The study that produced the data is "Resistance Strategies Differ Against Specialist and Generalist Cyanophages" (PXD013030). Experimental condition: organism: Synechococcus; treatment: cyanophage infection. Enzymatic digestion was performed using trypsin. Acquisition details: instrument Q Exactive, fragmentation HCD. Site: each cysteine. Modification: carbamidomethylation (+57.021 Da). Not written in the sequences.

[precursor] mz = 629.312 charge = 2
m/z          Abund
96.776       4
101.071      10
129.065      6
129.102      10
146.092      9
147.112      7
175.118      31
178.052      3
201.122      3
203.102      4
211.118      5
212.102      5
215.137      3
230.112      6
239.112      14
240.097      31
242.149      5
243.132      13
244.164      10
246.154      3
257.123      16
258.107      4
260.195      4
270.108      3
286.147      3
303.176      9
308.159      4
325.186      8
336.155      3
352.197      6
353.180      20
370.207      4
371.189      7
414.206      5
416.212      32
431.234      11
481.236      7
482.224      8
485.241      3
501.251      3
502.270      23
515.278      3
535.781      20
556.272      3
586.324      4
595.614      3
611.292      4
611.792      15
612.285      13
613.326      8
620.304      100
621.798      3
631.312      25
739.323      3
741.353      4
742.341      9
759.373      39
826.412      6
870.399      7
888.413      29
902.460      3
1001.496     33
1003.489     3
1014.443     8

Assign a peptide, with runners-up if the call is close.
QQLEQEAQQR
Certainty: 99%

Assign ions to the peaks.
prec-H2O++ at 620.304 | y6 at 759.373 | y8 at 1001.496 | b2-NH3 at 240.097 | y1 at 175.118 | y7 at 888.413 | y5 at 631.312 | y4 at 502.270 | b3-NH3 at 353.180 | b2 at 257.123 | b2-H2O at 239.112 | int LE at 243.132 | y3 at 431.234 | a1 at 101.071 | y2 at 303.176 | y6-NH3 at 742.341 | b4-NH3 at 482.224 | int QLE at 371.189 | y7-H2O at 870.399 | b4-H2O at 481.236 | b3-H2O at 352.197 | int EQ-CO at 230.112 | y3-NH3 at 414.206 | int QL at 242.149 | int EQ at 258.107 | y6-H2O at 741.353 | b3 at 370.207 | b6-NH3 at 739.323 | int LE-CO at 215.137 | y4-NH3 at 485.241 | y2-NH3 at 286.147 | y9-H2O++ at 556.272 | y8++ at 501.251

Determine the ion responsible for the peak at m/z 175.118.
m/z 175.118 is assigned as y1, that is, the last residue (R), charge 1+.